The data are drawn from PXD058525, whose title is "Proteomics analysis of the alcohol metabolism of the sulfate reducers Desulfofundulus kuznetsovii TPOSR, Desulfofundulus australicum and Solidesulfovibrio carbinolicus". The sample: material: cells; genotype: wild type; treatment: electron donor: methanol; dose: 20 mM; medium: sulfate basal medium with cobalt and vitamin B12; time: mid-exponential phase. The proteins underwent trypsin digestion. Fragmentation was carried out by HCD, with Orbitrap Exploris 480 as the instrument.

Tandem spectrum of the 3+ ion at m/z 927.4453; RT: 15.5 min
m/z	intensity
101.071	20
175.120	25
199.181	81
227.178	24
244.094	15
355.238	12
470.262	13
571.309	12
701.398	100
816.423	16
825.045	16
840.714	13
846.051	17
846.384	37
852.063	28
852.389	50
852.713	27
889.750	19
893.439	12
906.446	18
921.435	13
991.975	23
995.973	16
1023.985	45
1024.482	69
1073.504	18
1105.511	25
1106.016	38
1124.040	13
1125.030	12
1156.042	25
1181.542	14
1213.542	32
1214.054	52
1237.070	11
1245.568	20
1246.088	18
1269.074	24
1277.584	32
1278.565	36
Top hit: IIQDTYGGM[+15.9949]GNHGGGAFSGKDPSKVDR [high]
Modified residues: oxidation on M9; Elemental formula: C117H182N36O41S; Monoisotopic mass: 2779.2984 Da; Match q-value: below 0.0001; From protein: S-adenosylmethionine synthase (metK, A0A4P6HGM5); Residues: 251-277; Measured neutral mass: 2779.314 Da
Identified fragments:
101.071  immonium Q
175.120  y1+
199.181  a2+
227.178  b2+
244.094  int(QD)
355.238  b3+
470.262  b4+
571.309  b5+
701.398  y6+
816.423  y7+
889.750  y26+++
893.439  y18++
921.435  prec-H2O+++
991.975  y21-CH4SO++
1023.985  y21++
1024.482  y21++ iso1
1105.511  y22++
1106.016  y22++ iso1
1124.040  y23-CH4SO++
1156.042  y23++
1213.542  y24++
1214.054  y24++ iso1
1237.070  b25-H2O++
1246.088  b25++
1269.074  y25-NH3++
1277.584  y25++